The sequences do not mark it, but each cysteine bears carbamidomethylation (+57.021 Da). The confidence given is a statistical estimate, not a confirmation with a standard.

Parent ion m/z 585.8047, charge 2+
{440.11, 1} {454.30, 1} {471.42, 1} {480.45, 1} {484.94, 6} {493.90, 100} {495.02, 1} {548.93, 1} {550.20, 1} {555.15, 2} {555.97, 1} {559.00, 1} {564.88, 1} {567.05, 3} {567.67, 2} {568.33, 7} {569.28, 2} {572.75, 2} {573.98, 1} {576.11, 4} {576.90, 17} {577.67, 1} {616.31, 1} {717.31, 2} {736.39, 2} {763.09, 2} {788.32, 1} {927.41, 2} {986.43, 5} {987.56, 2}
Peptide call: ALPTATDEQPK
Estimated confidence: confident
Molecular formula: C50H83N13O19 | Theoretical neutral mass: 1169.5928 Da | Backbone bonds with an ion: 2 of 10 | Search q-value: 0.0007 | Precursor neutral mass: 1169.595 Da | Order not shown by the fragments: A1-L2, P3-T6, D7-K11
Annotated peaks:
{440.11, 1}(unassigned) {454.30, 1}(unassigned) {471.42, 1}(unassigned) {480.45, 1}(unassigned) {484.94, 6}(y9-H2O++) {493.90, 100}(y9++) {495.02, 1}(unassigned) {548.93, 1}(unassigned) {550.20, 1}(unassigned) {555.15, 2}(b6) {555.97, 1}(b6 isotope) {559.00, 1}(unassigned) {564.88, 1}(unassigned) {567.05, 3}(unassigned) {567.67, 2}(unassigned) {568.33, 7}(unassigned) {569.28, 2}(unassigned) {572.75, 2}(unassigned) {573.98, 1}(unassigned) {576.11, 4}(unassigned) {576.90, 17}(precursor-H2O++) {577.67, 1}(unassigned) {616.31, 1}(unassigned) {717.31, 2}(unassigned) {736.39, 2}(unassigned) {763.09, 2}(unassigned) {788.32, 1}(unassigned) {927.41, 2}(unassigned) {986.43, 5}(y9) {987.56, 2}(y9 isotope)

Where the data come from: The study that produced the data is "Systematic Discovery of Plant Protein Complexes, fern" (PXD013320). The specimen is from Ceratopteris richardii. The sample: run type: fraction series; material: frond extract; extract: native extract, size exclusion chromatography. Proteins were subjected to digestion with trypsin. Mass spectrometer: Orbitrap Fusion. Low-resolution MS/MS; allow 0.5 m/z on fragment masses.